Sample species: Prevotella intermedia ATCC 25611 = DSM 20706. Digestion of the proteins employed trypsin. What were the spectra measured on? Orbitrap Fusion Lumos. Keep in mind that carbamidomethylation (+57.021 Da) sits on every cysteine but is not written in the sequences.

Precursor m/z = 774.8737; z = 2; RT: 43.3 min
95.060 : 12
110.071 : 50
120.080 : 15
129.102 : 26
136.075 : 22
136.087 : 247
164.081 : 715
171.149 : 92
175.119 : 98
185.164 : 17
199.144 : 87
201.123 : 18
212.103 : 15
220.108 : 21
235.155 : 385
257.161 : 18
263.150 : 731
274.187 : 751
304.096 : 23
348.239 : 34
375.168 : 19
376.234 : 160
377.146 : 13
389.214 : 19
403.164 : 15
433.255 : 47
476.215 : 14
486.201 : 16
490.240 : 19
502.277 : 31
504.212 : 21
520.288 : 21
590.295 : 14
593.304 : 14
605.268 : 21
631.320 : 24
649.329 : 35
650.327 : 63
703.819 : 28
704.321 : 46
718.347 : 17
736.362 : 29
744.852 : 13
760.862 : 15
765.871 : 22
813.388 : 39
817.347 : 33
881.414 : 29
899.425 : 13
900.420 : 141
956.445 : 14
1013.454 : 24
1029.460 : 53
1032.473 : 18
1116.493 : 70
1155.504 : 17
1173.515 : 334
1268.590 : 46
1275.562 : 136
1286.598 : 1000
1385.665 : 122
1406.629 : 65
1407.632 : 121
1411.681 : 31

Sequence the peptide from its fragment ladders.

The precursor at m/z 774.8737 with charge 2+ has a neutral mass of 1547.733 Da.

Starting from water plus a proton (19.018), the y series reads from the C-terminus:
y1 175.119: +156.101 = R
y2 274.187: +99.068 = V
y3 389.214: +115.027 = D
y5 593.304: +204.090 = a gap that could be F + G
y6 650.327: +57.023 = G
y7 813.388: +163.061 = Y
y8 900.420: +87.032 = S
y9 1029.460: +129.040 = E
y10 1116.493: +87.033 = S
y11 1173.515: +57.022 = G
y12 1286.598: +113.083 = L/I
y13 1385.665: +99.067 = V
Final y -> MH+: 163.08 = perhaps Y

The b series goes from the N-terminus, and its starting value is a proton (1.007):
b1 164.081: +163.074 = perhaps Y
b2 263.150: +99.069 = V
b3 376.234: +113.084 = L/I
b4 433.255: +57.021 = G
b5 520.288: +87.033 = S
b6 649.329: +129.041 = E
b7 736.362: +87.033 = S
b8 899.425: +163.063 = Y
b9 956.445: +57.020 = G
b 1275.562: +319.117 = a gap (residues unknown)
Remaining mass between the last b ion and MH+ - H2O: 255.17 = a gap that could be R + V

What the steps support is <gap 163.074>VLGSESYG<gap 204.090>DVR; they leave the rest open. L stands for leucine or isoleucine, which have the same mass.

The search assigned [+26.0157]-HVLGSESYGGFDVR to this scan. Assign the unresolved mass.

The gap of 163.074 is [+26.0157]-H, calculated 163.075.
The gap of 204.090 is GF, calculated 204.090.
Calculated mass 1547.737 Da; observed 1547.733 Da.

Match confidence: fairly confident
Fragment annotation:
- 175.119: y_1 +R
- 274.187: y_2 +V
- 389.214: y_3 +D
- 593.304: y_5 +GF
- 650.327: y_6 +G
- 813.388: y_7 +Y
- 900.420: y_8 +S
- 1029.460: y_9 +E
- 1116.493: y_10 +S
- 1173.515: y_11 +G
- 1286.598: y_12 +L
- 1385.665: y_13 +V
- 164.081: b_1 +[+26.0157]-H
- 263.150: b_2 +V
- 376.234: b_3 +L
- 433.255: b_4 +G
- 520.288: b_5 +S
- 649.329: b_6 +E
- 736.362: b_7 +S
- 899.425: b_8 +Y
- 956.445: b_9 +G
- 1275.562: b_12 +GFD
- 257.161: y_2-NH3
- 1155.504: y_11-H2O
- 1268.590: y_12-H2O
- 502.277: b_5-H2O
- 631.320: b_6-H2O
- 718.347: b_7-H2O
- 881.414: b_8-H2O
- 136.087: a_1
- 235.155: a_2
- 348.239: a_3
- 765.871: prec-H2O++
- 377.146: int. GGFD
- 110.071: H immonium
- 120.080: F immonium
- 136.075: Y immonium